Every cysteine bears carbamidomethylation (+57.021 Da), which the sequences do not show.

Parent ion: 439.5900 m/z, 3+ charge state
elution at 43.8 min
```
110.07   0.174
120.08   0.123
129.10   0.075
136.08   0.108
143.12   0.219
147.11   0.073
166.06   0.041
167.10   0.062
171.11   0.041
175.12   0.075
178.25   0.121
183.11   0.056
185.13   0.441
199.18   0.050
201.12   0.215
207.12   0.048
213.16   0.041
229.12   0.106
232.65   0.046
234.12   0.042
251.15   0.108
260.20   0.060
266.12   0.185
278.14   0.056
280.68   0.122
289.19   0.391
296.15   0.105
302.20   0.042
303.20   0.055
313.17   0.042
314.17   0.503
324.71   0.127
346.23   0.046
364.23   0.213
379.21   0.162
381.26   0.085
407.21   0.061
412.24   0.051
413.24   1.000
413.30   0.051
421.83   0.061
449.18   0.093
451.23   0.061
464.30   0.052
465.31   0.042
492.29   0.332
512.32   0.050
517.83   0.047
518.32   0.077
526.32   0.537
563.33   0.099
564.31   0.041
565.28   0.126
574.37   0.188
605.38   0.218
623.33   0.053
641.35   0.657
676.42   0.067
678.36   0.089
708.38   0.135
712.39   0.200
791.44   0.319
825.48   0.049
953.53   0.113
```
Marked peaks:
185.13 y_1 +R[+10.0083]
314.17 y_2 +E
413.24 y_3 +V
526.32 y_4 +L
641.35 y_5 +D
712.39 y_6 +A
825.48 y_7 +L
953.53 y_8 +Q
364.23 b_3 +LLH
492.29 b_4 +Q
605.38 b_5 +L
676.42 b_6 +A
791.44 b_7 +D
623.33 y_5-H2O
346.23 b_3-H2O
199.18 a_2
464.30 a_4
201.12 internal DL-CO
213.16 internal LV
229.12 internal DL
251.15 internal LH
266.12 internal HQ
379.21 internal LHQ
110.07 Imm-H
Best match: LLHQLADLVER[+10.0083]
Confidence: 0.99
Modified residues: a heavy SILAC label on R11
Formula: C52[13C]6H99N13[15N]4O17
Monoisotopic mass: 1315.7488 Da
Error: -0.4 ppm
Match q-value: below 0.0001
Source protein: Retinaldehyde dehydrogenase 3 (ALDH1A3, P47895)
Taxon: Homo sapiens
Order taken from the database: L1-H3

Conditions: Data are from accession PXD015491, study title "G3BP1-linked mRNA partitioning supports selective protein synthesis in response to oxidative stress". The sample derives from Homo sapiens. The sample: strain: PC-3; material: cells; extract: streptavidin pull-down of APEX-biotinylated proteins; silac mix: light empty-vector APEX control and heavy APEX-G3BP1. The proteins had been digested by trypsin. MS instrument: Orbitrap Fusion Lumos | fragmentation: HCD.